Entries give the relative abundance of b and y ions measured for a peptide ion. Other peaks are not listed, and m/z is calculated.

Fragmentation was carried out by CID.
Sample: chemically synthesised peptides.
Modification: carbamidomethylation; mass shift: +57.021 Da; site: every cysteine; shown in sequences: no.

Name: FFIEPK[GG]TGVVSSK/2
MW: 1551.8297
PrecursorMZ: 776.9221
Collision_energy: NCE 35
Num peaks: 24
295.144 21 b2
321.177 8 y3
408.228 11 b3
420.245 6 y4
460.264 1 y8 2+
508.790 67 y9 2+
519.314 2 y5
537.271 15 b4
573.312 3 y10 2+
576.335 7 y6
629.854 24 y11 2+
634.324 1 b5
677.383 8 y7
703.869 5 b12 2+
876.461 2 b6
919.521 3 y8
977.509 3 b7
1016.573 100 y9
1133.599 4 b9
1145.616 34 y10
1232.667 6 b10
1258.700 6 y11
1319.699 2 b11
1406.731 1 b12

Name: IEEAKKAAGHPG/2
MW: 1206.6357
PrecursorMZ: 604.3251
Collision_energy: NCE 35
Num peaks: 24
173.092 6 y2
243.134 12 b2
310.151 3 y3
367.172 3 y4
372.177 9 b3
383.222 2 y8 2+
418.741 8 y9 2+
438.210 9 y5
443.214 10 b4
483.262 25 y10 2+
509.247 24 y6
518.283 100 b10 2+
547.783 10 y11 2+
566.809 15 b11 2+
571.309 10 b5
637.342 29 y7
699.404 7 b6
765.437 11 y8
770.441 8 b7
836.474 12 y9
841.478 7 b8
898.499 9 b9
965.516 9 y10
1035.558 68 b10

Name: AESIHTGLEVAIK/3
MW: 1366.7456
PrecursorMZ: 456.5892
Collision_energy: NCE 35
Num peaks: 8
201.087 10 b2
415.753 2 y8 2+
430.302 2 y4
484.282 3 y9 2+
540.824 12 y10 2+
559.345 2 y5
584.340 100 y11 2+
648.862 7 y12 2+

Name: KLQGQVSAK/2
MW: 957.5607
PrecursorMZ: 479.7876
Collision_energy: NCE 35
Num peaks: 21
147.113 16 y1
218.150 7 y2
242.186 20 b2
278.166 2 b5 2+
295.169 4 y6 2+
305.182 16 y3
359.198 4 y7 2+
370.245 13 b3
371.216 13 b7 2+
404.250 13 y4
406.735 2 b8 2+
415.740 29 y8 2+
427.266 11 b4
532.309 9 y5
555.325 9 b5
589.330 60 y6
654.393 31 b6
717.389 73 y7
741.425 9 b7
812.462 38 b8
830.473 100 y8